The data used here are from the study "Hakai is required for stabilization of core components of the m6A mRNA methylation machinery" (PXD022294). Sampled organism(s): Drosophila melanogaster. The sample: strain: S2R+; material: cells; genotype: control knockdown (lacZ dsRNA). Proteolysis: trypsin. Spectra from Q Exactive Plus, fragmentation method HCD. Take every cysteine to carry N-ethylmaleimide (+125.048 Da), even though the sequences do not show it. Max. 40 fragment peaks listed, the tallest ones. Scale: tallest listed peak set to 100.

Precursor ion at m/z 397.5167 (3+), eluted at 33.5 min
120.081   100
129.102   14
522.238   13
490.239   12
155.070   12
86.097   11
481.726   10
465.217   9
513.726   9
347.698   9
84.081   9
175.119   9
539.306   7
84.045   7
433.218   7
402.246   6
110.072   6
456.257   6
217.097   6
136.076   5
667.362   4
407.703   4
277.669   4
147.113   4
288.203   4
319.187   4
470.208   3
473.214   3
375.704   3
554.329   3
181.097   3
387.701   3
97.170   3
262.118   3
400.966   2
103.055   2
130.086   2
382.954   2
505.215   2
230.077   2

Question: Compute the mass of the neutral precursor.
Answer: 1189.528 Da, i.e. (m/z − 1.00728) × 3.

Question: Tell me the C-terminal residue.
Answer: Residue: arginine (R).

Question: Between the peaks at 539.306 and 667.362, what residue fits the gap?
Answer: The spacing comes out at 128.056. That corresponds to glutamine (Q), residue mass 128.059.

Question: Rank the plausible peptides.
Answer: FNDM[+15.9949]QHNLR
Certainty: secure
Next best: none found

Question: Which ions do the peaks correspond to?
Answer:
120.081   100 F immonium
129.102   14 ?
522.238   13 y8^2+
490.239   12 y8-CH4SO^2+
155.070   12 ?
86.097   11 L/I immonium
481.726   10 ?
465.217   9 y7^2+
513.726   9 y8-NH3^2+
347.698   9 ?
84.081   9 ?
175.119   9 y1
539.306   7 y4
84.045   7 Q-NH3 immonium
433.218   7 y7-CH4SO^2+
402.246   6 y3
110.072   6 H immonium
456.257   6 ?
217.097   6 ?
136.076   5 ?
667.362   4 y5
407.703   4 y6^2+
277.669   4 ?
147.113   4 ?
288.203   4 y2
319.187   4 ?
470.208   3 ?
473.214   3 ?
375.704   3 y6-CH4SO^2+
554.329   3 ?
181.097   3 ?
387.701   3 ?
97.170   3 ?
262.118   3 b2
400.966   2 ?
103.055   2 ?
130.086   2 ?
382.954   2 ?
505.215   2 ?
230.077   2 int ND

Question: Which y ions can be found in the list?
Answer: y1, y2, y3, y4, y5, y6, y7 and y8.

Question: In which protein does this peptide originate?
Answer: Aspartyl-tRNA synthetase, mitochondrial, isoform D (AspRS-m, M9PDL2), residues 592 to 600.